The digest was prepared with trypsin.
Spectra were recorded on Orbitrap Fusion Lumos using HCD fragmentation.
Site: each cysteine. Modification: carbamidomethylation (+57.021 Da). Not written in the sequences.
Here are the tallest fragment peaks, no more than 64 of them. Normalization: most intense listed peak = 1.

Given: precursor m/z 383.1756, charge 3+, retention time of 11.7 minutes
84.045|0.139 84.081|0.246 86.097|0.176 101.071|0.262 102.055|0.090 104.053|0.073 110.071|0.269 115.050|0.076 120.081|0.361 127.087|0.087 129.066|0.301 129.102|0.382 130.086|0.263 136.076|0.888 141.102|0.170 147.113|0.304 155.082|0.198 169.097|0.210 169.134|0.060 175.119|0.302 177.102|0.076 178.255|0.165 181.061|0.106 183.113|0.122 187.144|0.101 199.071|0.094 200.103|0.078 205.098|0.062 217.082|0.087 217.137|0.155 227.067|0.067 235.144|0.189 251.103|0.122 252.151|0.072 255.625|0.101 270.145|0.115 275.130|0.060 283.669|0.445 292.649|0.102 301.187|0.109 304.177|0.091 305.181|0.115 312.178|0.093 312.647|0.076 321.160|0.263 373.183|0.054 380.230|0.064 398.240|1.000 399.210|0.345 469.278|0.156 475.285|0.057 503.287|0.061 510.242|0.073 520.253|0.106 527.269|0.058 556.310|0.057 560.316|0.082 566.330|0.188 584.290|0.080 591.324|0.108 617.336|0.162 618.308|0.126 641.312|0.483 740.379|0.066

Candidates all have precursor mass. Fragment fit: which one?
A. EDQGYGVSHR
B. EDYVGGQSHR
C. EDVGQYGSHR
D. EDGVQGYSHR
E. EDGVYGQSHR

Chosen: B (EDYVGGQSHR). Per candidate, the matched b and y ions number 3 for A, 9 for B, 3 for C, 3 for D and 6 for E.

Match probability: 99%
Identified fragments: y_1 175.12, y_2 312.18, y_3 399.21, y_4 527.27, y_5 584.29, y_5(2+) 292.65, y_6 641.31, y_6(2+) 321.16, y_7 740.38, y_4-NH3 510.24, y_4-NH3(2+) 255.63, y_6-NH3(2+) 312.65, b_2-H2O 227.07, a_1 102.06, a_2 217.08, E-H2O immonium 84.05, Q immonium 101.07, H immonium 110.07, Y immonium 136.08